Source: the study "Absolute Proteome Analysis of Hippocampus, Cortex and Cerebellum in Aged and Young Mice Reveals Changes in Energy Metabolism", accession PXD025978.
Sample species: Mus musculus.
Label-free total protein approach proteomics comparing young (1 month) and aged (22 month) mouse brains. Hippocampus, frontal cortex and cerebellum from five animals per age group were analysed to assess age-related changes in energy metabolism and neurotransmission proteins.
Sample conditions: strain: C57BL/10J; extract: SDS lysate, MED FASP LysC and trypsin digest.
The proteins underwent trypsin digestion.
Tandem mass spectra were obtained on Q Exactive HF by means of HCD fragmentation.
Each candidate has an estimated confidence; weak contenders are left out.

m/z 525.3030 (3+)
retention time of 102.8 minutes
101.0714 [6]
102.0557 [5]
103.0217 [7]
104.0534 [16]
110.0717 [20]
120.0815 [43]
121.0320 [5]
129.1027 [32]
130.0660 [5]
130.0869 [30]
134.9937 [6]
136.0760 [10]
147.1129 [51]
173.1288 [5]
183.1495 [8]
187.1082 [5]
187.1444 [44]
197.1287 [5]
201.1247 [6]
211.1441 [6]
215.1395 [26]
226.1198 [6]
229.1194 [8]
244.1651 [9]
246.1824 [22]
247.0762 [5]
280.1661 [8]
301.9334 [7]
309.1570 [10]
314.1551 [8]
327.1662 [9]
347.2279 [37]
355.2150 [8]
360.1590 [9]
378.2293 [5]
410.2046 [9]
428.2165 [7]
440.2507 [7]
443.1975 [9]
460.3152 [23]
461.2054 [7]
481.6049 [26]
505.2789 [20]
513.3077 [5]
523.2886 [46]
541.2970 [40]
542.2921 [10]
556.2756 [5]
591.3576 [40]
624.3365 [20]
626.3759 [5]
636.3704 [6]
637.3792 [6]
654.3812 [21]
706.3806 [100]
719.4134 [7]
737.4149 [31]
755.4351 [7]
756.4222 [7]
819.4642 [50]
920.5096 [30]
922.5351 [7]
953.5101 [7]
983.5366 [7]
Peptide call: IPAGTTLTLDMLTVK
Match probability: 0.99
Alternative assignments: none found
PTMs: none | Elemental formula: C70H124N16O22S | Calculated mass: 1572.8797 Da | Error: +4.8 ppm | Intensity explained: 71% | Source protein: N-acetylneuraminate-9-phosphate synthase (Nans, Q99J77) | Neutral mass: 1572.887 Da | Stretches of unproven order: I1-P2, A3-T5
Interpreted peaks: imm. M = 104.05, y1-H2O+ = 129.10, y1-NH3+ = 130.09, y1+ = 147.11, internal TV-CO = 173.13, a2+ = 183.15, internal TL-CO = 187.14, internal TL-H2O = 197.13, internal TV = 201.12, b2+ = 211.14, internal TL = 215.14, internal PAG = 226.12, internal LD = 229.12, y2+ = 246.18, internal DM = 247.08, internal PAGT = 327.17, y3+ = 347.23, internal LDM = 360.16, internal PAGTT = 428.22, b5+ = 440.25, y4+ = 460.32, internal TLDM = 461.21, b6-H2O+ = 523.29, b6+ = 541.30, y5+ = 591.36, b7-H2O+ = 636.37, b7+ = 654.38, y6+ = 706.38, b8-H2O+ = 737.41, b8+ = 755.44, y7+ = 819.46, y8+ = 920.51, b10+ = 983.54